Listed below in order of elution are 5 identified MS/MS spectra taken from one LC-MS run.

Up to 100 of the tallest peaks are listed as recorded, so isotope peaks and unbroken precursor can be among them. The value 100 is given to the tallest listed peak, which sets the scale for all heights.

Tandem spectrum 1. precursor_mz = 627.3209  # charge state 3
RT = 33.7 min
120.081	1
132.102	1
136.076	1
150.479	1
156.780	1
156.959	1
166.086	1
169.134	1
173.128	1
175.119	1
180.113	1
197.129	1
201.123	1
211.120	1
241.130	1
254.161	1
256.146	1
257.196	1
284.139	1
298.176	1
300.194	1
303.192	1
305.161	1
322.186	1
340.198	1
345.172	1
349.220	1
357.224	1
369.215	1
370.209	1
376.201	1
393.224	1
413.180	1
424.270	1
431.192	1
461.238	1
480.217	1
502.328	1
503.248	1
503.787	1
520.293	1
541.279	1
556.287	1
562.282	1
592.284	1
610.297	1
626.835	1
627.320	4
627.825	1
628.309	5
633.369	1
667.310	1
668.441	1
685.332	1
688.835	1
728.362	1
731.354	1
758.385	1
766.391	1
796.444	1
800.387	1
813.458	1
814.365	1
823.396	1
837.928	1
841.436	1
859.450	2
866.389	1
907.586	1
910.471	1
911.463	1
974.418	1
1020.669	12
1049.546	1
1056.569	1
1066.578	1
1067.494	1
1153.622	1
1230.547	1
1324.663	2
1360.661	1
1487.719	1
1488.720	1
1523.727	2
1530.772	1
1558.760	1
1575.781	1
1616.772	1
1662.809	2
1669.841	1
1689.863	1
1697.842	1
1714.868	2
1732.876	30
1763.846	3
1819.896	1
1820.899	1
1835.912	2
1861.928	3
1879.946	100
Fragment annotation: 166.09 [y1], 322.19 [y2], 393.22 [y3], 556.29 [y4], 685.33 [y5], 814.37 [y6], 1360.66 [y10], 1523.73 [y11], 201.12 [b2], 357.22 [b3], 520.29 [b4], 633.37 [b5], 796.44 [b6], 910.47 [b7], 1066.58 [b8], 1324.66 [b10], 1487.72 [b11], 1558.76 [b12], 1714.87 [b13], 305.16 [y2-NH3], 376.20 [y3-NH3], 667.31 [y5-H2O], 1067.49 [y8-NH3], 1230.55 [y9-NH3], 1662.81 [y12-NH3], 1763.85 [y13-NH3], 340.20 [b3-NH3], 1049.55 [b8-NH3], 1697.84 [b13-NH3], 173.13 [a2], 1530.77 [a12], 627.32 [precursor+++], 1879.95 [precursor], 120.08 [imm(F)], 136.08 [imm(Y)], 1488.72 [b11 13C]
Candidate: VTRYIYNREEYARF (prob. 90%)

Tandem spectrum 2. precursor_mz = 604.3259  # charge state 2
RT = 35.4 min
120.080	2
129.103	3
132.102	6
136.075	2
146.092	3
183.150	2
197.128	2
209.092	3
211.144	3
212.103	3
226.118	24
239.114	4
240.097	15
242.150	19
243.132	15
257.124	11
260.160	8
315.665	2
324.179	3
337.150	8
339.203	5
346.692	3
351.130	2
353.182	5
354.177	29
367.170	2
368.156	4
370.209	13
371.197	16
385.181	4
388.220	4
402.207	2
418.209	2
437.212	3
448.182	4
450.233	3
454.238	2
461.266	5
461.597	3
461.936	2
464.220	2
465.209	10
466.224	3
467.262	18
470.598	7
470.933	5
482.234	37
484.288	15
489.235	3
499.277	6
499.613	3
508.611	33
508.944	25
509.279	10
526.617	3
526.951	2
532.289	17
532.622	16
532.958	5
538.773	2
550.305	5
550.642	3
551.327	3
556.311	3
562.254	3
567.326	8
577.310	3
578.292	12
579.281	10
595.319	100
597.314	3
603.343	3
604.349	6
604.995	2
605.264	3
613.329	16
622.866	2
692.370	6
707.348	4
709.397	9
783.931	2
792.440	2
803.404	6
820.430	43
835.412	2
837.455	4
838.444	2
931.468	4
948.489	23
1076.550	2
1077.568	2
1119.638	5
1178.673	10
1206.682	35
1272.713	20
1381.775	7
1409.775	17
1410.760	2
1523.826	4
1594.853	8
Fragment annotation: 132.10 [y1], 260.16 [y2], 388.22 [y3], 613.33 [y5], 211.14 [b2], 339.20 [b3], 467.26 [b4], 595.32 [b5], 692.37 [b6], 820.43 [b7], 948.49 [b8], 1076.55 [b9], 242.15 [y2-H2O], 243.13 [y2-NH3], 370.21 [y3-H2O], 450.23 [b4-NH3], 577.31 [b5-H2O], 578.29 [b5-NH3], 803.40 [b7-NH3], 931.47 [b8-NH3], 183.15 [a2], 567.33 [a5], 792.44 [a7], 354.18 [int. PQQ], 385.18 [int. QQQ], 482.23 [int. PQQQ], 707.35 [int. PQQQPQ]
Candidate: LPQQQPQQQL (prob. 98%)

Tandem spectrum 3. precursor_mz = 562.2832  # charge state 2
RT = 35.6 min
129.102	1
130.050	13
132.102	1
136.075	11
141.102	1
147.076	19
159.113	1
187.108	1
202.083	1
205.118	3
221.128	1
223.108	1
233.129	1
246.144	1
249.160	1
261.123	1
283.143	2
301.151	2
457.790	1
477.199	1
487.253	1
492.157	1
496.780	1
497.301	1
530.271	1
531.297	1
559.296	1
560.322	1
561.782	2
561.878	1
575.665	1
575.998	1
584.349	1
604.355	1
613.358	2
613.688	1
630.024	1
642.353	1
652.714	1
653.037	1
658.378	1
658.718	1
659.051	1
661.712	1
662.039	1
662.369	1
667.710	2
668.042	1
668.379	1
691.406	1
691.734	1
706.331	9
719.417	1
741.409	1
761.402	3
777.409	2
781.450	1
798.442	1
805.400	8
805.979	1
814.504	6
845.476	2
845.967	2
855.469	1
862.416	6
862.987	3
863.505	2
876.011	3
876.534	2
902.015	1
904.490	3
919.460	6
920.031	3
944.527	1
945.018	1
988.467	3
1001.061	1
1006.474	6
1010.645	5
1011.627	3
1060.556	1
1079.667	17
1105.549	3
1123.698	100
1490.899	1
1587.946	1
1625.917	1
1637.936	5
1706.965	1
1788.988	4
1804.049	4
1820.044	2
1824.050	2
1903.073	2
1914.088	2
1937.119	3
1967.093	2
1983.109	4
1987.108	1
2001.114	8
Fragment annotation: 205.12 [y2], 559.30 [b5], 706.33 [b6], 805.40 [b7], 862.42 [b8], 1006.47 [b10], 187.11 [y2-H2O], 301.15 [y4-H2O], 988.47 [b10-H2O], 777.41 [a7]
Candidate: RPSAFM(+15.99)VGGSV (prob. 90%)

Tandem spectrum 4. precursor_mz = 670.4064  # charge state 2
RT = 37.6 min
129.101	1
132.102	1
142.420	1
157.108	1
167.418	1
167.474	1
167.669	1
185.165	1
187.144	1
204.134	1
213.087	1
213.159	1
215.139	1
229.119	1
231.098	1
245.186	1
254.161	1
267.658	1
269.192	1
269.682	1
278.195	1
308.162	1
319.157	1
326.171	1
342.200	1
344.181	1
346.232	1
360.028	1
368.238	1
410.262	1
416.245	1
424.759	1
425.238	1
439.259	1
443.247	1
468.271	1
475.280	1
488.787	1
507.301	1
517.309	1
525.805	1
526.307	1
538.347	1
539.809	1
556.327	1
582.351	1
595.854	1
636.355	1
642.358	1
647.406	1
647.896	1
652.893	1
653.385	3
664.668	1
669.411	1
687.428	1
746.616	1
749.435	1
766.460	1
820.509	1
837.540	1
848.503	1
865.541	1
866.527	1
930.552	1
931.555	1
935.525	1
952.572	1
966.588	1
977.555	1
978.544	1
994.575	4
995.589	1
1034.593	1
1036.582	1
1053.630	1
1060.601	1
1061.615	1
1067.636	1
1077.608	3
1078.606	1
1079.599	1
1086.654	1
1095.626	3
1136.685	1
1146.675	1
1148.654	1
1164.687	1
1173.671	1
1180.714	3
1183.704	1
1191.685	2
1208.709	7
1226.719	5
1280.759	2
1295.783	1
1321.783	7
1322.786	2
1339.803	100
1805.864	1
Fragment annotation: 132.10 [y1], 245.19 [y2], 346.23 [y3], 475.28 [y4], 687.43 [y6], 930.55 [y8], 1086.65 [y9], 1183.70 [y10], 254.16 [b2], 410.26 [b3], 538.35 [b4], 653.39 [b5], 766.46 [b6], 865.54 [b7], 994.58 [b8], 1095.63 [b9], 1208.71 [b10], 556.33 [y5-H2O], 636.36 [b5-NH3], 749.44 [b6-NH3], 848.50 [b7-NH3], 424.76 [b7-NH3++], 977.56 [b8-NH3], 488.79 [b8-H2O++], 1077.61 [b9-H2O], 539.81 [b9-NH3++], 1191.69 [b10-NH3], 595.85 [b10-H2O++], 837.54 [a7], 966.59 [a8], 1067.64 [a9], 1180.71 [a10], 1339.80 [precursor], 931.56 [y8 13C], 1078.61 [b9-H2O 13C]
Candidate: RPRKDLVETLL (prob. 90%)

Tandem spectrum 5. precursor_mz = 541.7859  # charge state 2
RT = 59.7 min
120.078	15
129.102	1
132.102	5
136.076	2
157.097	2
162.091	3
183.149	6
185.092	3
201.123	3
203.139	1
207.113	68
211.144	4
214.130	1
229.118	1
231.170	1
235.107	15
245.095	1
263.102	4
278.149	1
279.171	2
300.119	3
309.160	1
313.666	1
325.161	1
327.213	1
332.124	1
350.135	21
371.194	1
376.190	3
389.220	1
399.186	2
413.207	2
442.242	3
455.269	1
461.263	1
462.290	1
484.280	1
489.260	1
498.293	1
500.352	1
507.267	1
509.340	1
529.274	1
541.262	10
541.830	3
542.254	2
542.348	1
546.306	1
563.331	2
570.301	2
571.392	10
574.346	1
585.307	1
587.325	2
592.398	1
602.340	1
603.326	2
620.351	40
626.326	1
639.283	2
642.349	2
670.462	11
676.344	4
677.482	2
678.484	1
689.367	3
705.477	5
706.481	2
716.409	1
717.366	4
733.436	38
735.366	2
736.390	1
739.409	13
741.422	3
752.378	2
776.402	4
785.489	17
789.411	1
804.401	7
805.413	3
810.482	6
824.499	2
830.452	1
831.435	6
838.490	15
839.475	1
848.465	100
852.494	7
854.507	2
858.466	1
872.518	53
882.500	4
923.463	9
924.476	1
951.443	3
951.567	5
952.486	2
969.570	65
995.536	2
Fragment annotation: 132.10 [y1], 279.17 [y2], 563.33 [y4], 620.35 [y5], 733.44 [y6], 848.47 [y7], 995.54 [y8], 235.11 [b2], 350.14 [b3], 676.34 [b6], 804.40 [b7], 389.22 [y3-H2O], 546.31 [y4-NH3], 603.33 [y5-NH3], 716.41 [y6-NH3], 830.45 [y7-H2O], 831.44 [y7-NH3], 489.26 [y8-H2O++], 332.12 [b3-H2O], 207.11 [a2], 776.40 [a7], 201.12 [int. DL-CO], 214.13 [int. GR], 229.12 [int. DL], 263.10 [int. FD], 327.21 [int. LGR], 376.19 [int. FDL], 442.24 [int. DLGR]
Candidate: SFDLGRQFL (prob. 99%)
Probably co-isolated: LPSDVARLVL (2+), giving 211.14 [b2], 231.17 [y2], 500.35 [y4], 571.39 [y5], 670.46 [y6], 739.41 [b7], 785.49 [y7], 852.49 [b8], 872.52 [y8], 951.57 [b9], 969.57 [y9]

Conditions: The biological source of the sample is Homo sapiens. Conditions of this sample: strain: C1R.B*07:02; material: B-lymphoblastoid cells; genotype: transfected with HLA-B*07:02; treatment: uninfected; extract: HLA class I peptides immunopurified with W6/32 antibody; fraction: pool 8. Sample preparation did not include digestion with a protease. Instrument | Q Exactive.